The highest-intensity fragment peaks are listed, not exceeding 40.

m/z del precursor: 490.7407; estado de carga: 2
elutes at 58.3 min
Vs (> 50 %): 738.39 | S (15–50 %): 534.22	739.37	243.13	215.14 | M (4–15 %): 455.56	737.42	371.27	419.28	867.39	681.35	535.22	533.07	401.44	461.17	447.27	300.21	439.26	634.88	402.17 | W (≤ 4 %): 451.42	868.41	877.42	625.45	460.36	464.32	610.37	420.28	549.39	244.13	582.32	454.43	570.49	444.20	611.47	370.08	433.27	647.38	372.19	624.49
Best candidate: LEGFYGER[+10.0083], probability 0.99
Formula: C38[13C]6H63N7[15N]4O14 | Theoretical neutral mass: 979.4639 Da | Precursor mass error: +3.0 ppm | Backbone bonds with an ion: 5 of 7 | Source protein: Dedicator of cytokinesis protein 7 (DOCK7, Q96N67) | Protein positions: 1877-1884 | Protein's organism: Homo sapiens | Measured neutral mass: 979.467 Da
Peaks accounted for:
* 215.14 = a2
* 243.13 = b2
* 300.21 = b3
* 371.27 = y3
* 372.19 = y3 iso1
* 419.28 = a4
* 447.27 = b4
* 534.22 = y4
* 535.22 = y4 iso1
* 582.32 = a5
* 610.37 = b5
* 681.35 = y5
* 738.39 = y6
* 739.37 = y6 iso1
* 867.39 = y7
* 868.41 = y7 iso1

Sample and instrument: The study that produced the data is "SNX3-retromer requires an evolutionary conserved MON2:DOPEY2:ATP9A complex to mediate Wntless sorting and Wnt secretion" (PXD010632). Taxon: Homo sapiens. Digestion of the proteins employed trypsin. Acquisition: CID on LTQ Orbitrap Velos. Fragment tolerance: 0.5 m/z.